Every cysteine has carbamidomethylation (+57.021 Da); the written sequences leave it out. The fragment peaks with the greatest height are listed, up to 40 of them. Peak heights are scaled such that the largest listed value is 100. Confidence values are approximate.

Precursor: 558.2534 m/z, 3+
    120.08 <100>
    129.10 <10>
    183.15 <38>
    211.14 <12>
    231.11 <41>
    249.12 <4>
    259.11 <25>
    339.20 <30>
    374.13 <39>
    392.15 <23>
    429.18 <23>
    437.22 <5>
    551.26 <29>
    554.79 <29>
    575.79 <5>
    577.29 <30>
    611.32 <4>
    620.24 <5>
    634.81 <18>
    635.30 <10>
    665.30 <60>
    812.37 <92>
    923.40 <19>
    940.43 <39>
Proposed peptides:
1) EFDMPLQFNNFRD, probability 50%
2) EFDMPIQFNNFRD, probability 50%
Neutral mass: 1671.738 Da
Matched peaks, taking the likeliest candidate:
ion	m/z
y3	437.22
y4	551.26
y5	665.30
y6	812.37
y7	940.43
y9++	575.79
b3	392.15
b5	620.24
y7-NH3	923.40
b2-H2O	259.11
b3-H2O	374.13
a2	249.12
int. PL-CO	183.15
int. PL	211.14
int. PLQ	339.20
imm(F)	120.08

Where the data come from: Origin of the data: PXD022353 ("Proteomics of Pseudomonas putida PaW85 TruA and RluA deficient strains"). Organism of origin: Pseudomonas putida KT2440. The sample: strain: PaW85 (KT2440 isogenic); material: whole cells; genotype: truA deletion; medium: M9 glucose + casamino acids; time: mid-log phase. Protein digestion was performed with trypsin. Acquisition was done on LTQ Orbitrap XL.